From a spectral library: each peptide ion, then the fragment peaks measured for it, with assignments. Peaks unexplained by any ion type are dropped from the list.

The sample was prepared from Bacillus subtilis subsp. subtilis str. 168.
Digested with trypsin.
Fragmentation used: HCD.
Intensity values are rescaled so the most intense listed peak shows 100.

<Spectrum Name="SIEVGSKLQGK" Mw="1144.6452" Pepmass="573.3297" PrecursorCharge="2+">
<masses>102.055 129.102 147.112 173.128 183.112 186.122 201.122 204.133 315.164 330.164 332.191 408.748 445.276 464.265 660.406 699.408 717.422 816.490 927.522 928.503 945.532</masses>
<heights>5 29 4 100 8 5 45 7 5 17 5 4 7 7 4 4 30 15 6 4 17</heights>
<ion>"immonium E" "y1-H2O" "y1" "a2" "b2-H2O" "y2-H2O" "b2" "y2" "y3-NH3" "b3" "y3" "y8++" "y4" "y9-H2O++" "y6" "y7-H2O" "y7" "y8" "y9-H2O" "y9-NH3" "y9"</ion>
</Spectrum>
Confidence in the match: high

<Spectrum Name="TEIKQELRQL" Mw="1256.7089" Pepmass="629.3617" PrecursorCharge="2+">
<masses>101.071 102.055 203.101 231.096 457.771 529.344 658.386 769.422 786.444 914.538 1027.620</masses>
<heights>29 37 56 99 22 31 39 17 100 64 33</heights>
<ion>"immonium Q" "immonium E" "a2" "b2" "y7++" "y4" "y5" "y6-NH3" "y6" "y7" "y8"</ion>
</Spectrum>
Confidence in the match: high

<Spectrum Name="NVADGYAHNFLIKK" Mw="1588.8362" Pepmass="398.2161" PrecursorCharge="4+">
<masses>110.071 120.080 129.102 130.086 136.075 147.112 159.076 186.123 187.070 209.102 214.117 242.185 252.108 257.196 275.206 323.144 375.200 388.290 450.275 485.793 512.258 595.834 762.484</masses>
<heights>40 23 100 21 48 30 14 65 10 13 7 10 11 8 29 7 8 16 11 13 7 9 13</heights>
<ion>"immonium H" "immonium F" "y1-H2O" "y1-NH3" "immonium Y" "y1" "internal-AD-CO" "a2" "internal-AD" "internal-AH" "b2" "internal-IK" "internal-HN" "y2-H2O" "y2" "internal-AHN" "internal-NFL" "y3" "y7++" "y8++" "internal-HNFL" "y10++" "y6"</ion>
</Spectrum>
Confidence in the match: high

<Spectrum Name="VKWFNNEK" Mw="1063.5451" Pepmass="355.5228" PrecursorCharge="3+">
<masses>102.055 120.081 129.102 130.086 147.112 159.091 228.170 229.092 244.113 258.144 262.117 276.155 306.160 315.181 334.154 373.171 390.197 414.249 483.246 487.214 504.241 634.283 651.309 820.364 837.386</masses>
<heights>6 45 100 18 20 52 6 7 5 27 5 10 10 6 5 10 18 8 4 13 19 9 27 8 23</heights>
<ion>"immonium E" "immonium F" "y1-H2O" "y1-NH3" "y1" "immonium W" "b2" "internal-NN" "y4-NH3++" "y2-H2O" "internal-FN" "y2" "internal-WF-CO" "internal-KW" "internal-WF" "y3-NH3" "y3" "b3" "y7++" "y4-NH3" "y4" "y5-NH3" "y5" "y6-NH3" "y6"</ion>
</Spectrum>
Confidence in the match: high